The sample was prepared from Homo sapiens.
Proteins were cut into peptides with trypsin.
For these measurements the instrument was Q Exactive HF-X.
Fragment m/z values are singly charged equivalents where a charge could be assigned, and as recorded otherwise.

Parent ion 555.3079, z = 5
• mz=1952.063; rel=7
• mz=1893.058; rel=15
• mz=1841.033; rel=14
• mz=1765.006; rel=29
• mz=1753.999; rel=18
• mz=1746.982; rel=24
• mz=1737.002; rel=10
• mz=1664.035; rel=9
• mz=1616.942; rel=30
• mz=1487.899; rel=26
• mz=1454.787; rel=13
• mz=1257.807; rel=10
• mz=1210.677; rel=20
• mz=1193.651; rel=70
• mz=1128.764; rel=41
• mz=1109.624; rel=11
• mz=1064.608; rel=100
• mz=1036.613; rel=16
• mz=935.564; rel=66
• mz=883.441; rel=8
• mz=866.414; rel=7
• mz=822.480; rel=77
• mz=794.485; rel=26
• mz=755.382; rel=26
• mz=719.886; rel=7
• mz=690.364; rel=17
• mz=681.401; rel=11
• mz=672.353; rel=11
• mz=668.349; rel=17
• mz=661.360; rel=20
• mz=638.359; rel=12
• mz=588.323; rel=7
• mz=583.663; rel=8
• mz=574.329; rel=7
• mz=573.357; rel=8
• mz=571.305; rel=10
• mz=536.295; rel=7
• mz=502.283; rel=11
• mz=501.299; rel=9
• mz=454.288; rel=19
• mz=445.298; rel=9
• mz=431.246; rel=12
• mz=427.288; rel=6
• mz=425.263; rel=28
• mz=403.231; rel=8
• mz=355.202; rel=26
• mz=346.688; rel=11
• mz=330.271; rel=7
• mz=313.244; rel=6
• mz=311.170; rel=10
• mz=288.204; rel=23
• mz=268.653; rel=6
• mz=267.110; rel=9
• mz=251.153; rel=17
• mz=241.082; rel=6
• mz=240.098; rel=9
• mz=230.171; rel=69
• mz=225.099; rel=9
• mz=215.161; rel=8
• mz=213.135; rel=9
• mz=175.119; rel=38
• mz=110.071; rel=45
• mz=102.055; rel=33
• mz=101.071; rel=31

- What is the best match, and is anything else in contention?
  [+229.1629]-SNASTLESHETEEPAAK[+229.1629]K[+229.1629]R
Confidence in the match: firm, 99%

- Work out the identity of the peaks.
  - 102.055: immonium E
- 110.071: immonium H
- 175.119: y1
- 230.171: intact tag
- 431.246: b2
- 502.283: b3
- 571.305: b4-18
- 672.353: b5-18
- 690.364: b5
- 1128.764: y6
- 1257.807: y7
- 1487.899: y9
- 1616.942: y10
- 1753.999: y11
- 1841.033: y12
- 1952.063: y13-18

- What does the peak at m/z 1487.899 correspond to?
  Assignment for m/z 1487.899: y9, i.e. the last 9 residues (TEEPAAKKR), charge 1+.

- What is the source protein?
  tRNA (adenine(58)-N(1))-methyltransferase non-catalytic subunit TRM6 (TRMT6, Q9UJA5), residues 472 to 490.